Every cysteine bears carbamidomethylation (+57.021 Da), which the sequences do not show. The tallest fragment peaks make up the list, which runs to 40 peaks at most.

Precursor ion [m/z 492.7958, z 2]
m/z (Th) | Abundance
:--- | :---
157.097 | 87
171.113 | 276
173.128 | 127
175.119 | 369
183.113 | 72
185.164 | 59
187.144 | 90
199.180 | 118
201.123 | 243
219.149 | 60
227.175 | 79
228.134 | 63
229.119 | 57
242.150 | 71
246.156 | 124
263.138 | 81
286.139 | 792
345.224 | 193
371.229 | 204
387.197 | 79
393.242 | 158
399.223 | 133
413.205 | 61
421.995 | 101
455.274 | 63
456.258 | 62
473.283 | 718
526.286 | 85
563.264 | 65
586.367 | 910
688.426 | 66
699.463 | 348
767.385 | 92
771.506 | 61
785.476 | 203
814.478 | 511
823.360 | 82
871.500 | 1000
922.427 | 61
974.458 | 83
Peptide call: LGDLLQVAR (secure, 99%)
Modifications: none
Formula: C43H77N13O13
Monoisotopic mass: 983.5764 Da
Intensity explained: 74%
Observed mass: 983.577 Da
Stretches of unproven order: none
Peak annotations:
* 171.113 = b2
* 175.119 = y1
* 199.180 = internal LL-CO
* 201.123 = internal DL-CO
* 227.175 = internal LL
* 228.134 = internal QV
* 229.119 = internal DL
* 242.150 = internal LQ
* 246.156 = y2
* 286.139 = b3
* 345.224 = y3
* 371.229 = a4
* 399.223 = b4
* 455.274 = y4-H2O
* 456.258 = y4-NH3
* 473.283 = y4
* 586.367 = y5
* 814.478 = y7
* 871.500 = y8

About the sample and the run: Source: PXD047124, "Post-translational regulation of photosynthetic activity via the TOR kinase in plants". The sample comes from Nicotiana benthamiana. The study asks how TOR kinase regulates the chloroplast ppGpp synthase RSH3. Proteomic runs in Nicotiana benthamiana leaves test proximity labelling of proteins by TurboID-LST8 against a TurboID-YFP control (with or without co-expressed RSH3-GFP, 30 min or 2 h biotin). They also map phosphosites on immunoprecipitated RSH3 N-terminal region-GFP after TOR inhibition with AZD-8055 or a mock control. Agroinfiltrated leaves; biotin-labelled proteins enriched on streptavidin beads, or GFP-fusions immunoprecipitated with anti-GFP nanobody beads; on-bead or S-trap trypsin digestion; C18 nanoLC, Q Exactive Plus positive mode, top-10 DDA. Sample conditions: material: leaf; treatment: biotin labelling; time: 2 h; extract: streptavidin enrichment of biotinylated proteins. Protease used: trypsin. Dissociation method: HCD.